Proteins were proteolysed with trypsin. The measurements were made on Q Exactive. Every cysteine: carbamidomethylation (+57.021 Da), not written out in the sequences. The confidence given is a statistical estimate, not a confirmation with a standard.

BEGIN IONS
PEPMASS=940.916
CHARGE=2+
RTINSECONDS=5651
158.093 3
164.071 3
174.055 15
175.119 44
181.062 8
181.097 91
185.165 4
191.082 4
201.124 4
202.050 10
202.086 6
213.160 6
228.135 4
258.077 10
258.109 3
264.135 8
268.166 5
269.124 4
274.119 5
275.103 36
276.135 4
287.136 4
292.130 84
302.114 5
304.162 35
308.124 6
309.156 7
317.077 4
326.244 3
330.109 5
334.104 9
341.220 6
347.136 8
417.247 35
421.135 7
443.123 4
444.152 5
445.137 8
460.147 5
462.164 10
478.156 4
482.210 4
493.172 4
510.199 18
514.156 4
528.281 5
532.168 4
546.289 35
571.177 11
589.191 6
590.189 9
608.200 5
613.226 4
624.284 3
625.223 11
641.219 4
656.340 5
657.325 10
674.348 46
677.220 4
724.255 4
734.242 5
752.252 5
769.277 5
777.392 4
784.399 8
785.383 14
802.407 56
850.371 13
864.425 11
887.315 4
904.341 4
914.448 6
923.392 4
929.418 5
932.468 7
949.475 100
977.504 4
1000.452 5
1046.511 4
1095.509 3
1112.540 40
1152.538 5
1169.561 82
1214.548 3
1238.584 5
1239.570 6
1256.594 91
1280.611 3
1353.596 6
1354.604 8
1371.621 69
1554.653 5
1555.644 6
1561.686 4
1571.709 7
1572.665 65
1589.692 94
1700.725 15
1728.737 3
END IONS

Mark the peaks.
949.475 (y(7)), 1589.692 (y(12)), 1256.594 (y(10)), 292.130 (b(2)), 1169.561 (y(9)), 1371.621 (y(11)), 1572.665 (y(12)-NH3), 802.407 (y(6)), 674.348 (y(5)), 175.119 (y(1)), 1112.540 (y(8)), 275.103 (b(2)-NH3), 546.289 (y(4)), 304.162 (y(2)), 417.247 (y(3)), 510.199 (b(3)), 1700.725 (y(13)-NH3), 785.383 (y(6)-NH3), 850.371 (y(13)-H2O^2), 625.223 (b(4)), 462.164 (int(QW[Dioxidation]D)), 657.325 (y(5)-NH3), 334.104 (int(W[Dioxidation]D)), 264.135 (a(2)), 784.399 (y(6)-H2O), 1354.604 (y(11)-NH3), 347.136 (int(QW[Dioxidation])), 421.135 (int(W[Dioxidation]DS)), 1239.570 (y(10)-NH3), 308.124 (int(SGY)), 1152.538 (y(9)-NH3), 769.277 (b(6)), 752.252 (b(6)-NH3), 274.119 (b(2)-H2O), 656.340 (y(5)-H2O), 608.200 (b(4)-NH3), 1238.584 (y(10)-H2O), 528.281 (y(4)-H2O), 493.172 (b(3)-NH3), 276.135 (int(FQ)), 287.136 (y(2)-NH3), 478.156 (int(W[Dioxidation]DSG)), 1095.509 (y(8)-NH3), 258.109 (int(QE)), 158.093 (y(1)-NH3)

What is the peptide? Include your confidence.
YQW[Dioxidation]DSGYFQQEIER (prob. 90%)

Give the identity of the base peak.
That's y(7) at m/z 949.475, in other words the last 7 residues (FQQEIER), charge 1+.

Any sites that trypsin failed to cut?
No site was missed.

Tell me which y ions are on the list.
y1, y2, y3, y4, y5, y6, y7, y8, y9, y10, y11 and y12.

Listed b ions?
b2, b3, b4 and b6.